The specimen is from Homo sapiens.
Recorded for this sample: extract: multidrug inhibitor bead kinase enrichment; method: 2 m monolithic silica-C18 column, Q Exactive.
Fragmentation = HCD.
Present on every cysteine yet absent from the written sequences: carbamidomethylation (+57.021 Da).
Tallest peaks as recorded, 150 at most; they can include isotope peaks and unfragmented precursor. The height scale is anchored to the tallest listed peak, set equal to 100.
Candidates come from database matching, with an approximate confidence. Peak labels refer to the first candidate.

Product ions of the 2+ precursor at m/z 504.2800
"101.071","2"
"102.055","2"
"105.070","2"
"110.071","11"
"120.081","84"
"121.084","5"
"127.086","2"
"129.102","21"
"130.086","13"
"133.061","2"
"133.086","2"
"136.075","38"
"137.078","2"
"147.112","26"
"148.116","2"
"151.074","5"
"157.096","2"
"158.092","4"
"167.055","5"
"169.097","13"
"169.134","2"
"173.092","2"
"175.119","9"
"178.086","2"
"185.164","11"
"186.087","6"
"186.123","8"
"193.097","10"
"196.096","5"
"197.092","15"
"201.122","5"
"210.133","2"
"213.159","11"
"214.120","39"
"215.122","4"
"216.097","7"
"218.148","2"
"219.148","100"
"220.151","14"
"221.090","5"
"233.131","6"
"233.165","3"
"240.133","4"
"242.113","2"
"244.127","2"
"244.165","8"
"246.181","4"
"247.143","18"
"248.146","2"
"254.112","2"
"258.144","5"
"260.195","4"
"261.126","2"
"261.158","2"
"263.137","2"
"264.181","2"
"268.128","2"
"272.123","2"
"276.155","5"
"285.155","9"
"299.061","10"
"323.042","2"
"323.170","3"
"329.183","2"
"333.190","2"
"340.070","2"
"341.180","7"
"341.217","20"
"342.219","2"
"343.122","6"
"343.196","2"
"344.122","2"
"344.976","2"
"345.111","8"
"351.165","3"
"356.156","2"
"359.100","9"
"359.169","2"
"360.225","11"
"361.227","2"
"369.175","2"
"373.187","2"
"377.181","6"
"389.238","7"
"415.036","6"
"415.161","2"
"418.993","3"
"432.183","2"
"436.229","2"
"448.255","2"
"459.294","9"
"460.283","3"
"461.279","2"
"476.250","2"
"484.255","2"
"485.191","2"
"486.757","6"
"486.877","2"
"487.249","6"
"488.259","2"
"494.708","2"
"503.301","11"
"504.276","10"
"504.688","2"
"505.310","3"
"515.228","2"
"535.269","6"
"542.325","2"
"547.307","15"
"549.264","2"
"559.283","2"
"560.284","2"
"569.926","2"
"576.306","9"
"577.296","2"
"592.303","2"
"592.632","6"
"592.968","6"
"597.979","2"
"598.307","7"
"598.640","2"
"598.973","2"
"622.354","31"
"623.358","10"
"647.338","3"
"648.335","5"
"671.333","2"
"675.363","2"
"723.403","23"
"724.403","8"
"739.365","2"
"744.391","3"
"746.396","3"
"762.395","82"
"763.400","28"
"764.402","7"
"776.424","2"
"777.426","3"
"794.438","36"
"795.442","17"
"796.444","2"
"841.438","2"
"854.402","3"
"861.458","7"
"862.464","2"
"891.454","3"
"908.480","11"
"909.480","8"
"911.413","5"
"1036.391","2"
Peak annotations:
214.120 b2
136.075 imm. Y
794.438 y7
622.354 y5
147.112 y1
723.403 y6
129.102 y1-H2O
795.442 y7 iso1
197.092 b2-NH3
130.086 y1-NH3
360.225 y3
908.480 y8
623.358 y5 iso1
504.276 prec^2+
459.294 y4
285.155 b3
909.480 y8 iso1
186.123 a2
724.403 y6 iso1
861.458 b8
377.181 internal YVN
648.335 b6
215.122 b2 iso1
246.181 y2
891.454 y8-NH3
777.426 y7-NH3
369.175 b4-NH3
268.128 b3-NH3
148.116 y1 iso1
549.264 b5
776.424 y7-H2O
343.196 y3-NH3
476.250 internal YVNV
137.078 imm. Y iso1
862.464 b8 iso1
361.227 y3 iso1
796.444 y7 iso2
Proposed peptide: VNATYVNVK, 99%
Formula: C45H74N12O14
Share of listed intensity explained: 34%
Protein match: Hepatocyte growth factor receptor (MET, P08581)
Residues: 1352-1360
Taxon: Homo sapiens
Measured neutral mass: 1006.545 Da